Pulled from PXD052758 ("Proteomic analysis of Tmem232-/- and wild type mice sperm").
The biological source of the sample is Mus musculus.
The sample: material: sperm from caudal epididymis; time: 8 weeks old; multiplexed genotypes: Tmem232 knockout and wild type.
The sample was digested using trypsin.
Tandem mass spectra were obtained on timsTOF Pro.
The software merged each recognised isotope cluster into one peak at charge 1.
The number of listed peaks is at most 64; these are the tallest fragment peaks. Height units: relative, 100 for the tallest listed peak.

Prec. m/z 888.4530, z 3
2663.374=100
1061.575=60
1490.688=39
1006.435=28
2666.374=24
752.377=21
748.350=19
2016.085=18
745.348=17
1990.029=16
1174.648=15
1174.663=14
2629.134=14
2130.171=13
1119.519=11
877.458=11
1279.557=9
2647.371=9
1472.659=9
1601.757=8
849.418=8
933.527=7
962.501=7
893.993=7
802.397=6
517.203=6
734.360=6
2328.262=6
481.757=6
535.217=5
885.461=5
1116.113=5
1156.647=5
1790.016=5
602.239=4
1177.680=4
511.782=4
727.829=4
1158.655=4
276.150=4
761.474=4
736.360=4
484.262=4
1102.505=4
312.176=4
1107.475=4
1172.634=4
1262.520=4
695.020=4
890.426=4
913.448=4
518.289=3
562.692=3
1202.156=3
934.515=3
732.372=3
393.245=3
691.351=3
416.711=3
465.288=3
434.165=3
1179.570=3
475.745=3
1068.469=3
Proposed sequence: EPLHFQPLVLPIC(cam)LEESQEQEK (confidence 0.99)
Molecular formula: C119H187N29O38S | Monoisotopic mass: 2662.3313 Da | Mass error: +2.2 ppm | Bonds covered: 11 of 21 | Source protein: Y-linked serine-like protease (Prssly, A0A060GQ68) | Species: Mus musculus | Measured neutral mass: 2662.337 Da
Fragment ions:
y2+ 276.150
b7-NH3++ 416.711
b8++ 481.757
internal LPIC(cam) 484.262
b6-H2O+ 734.360
y12++ 745.348
y6+ 748.350
b6+ 752.377
b7+ 849.418
b15-NH3++ 885.461
b15++ 893.993
a8+ 934.515
b8+ 962.501
y8+ 1006.435
b9+ 1061.575
y9-NH3+ 1102.505
y9+ 1119.519
b10-H2O+ 1156.647
b10+ 1174.663
y10-NH3+ 1262.520
y10+ 1279.557
y12-NH3+ 1472.659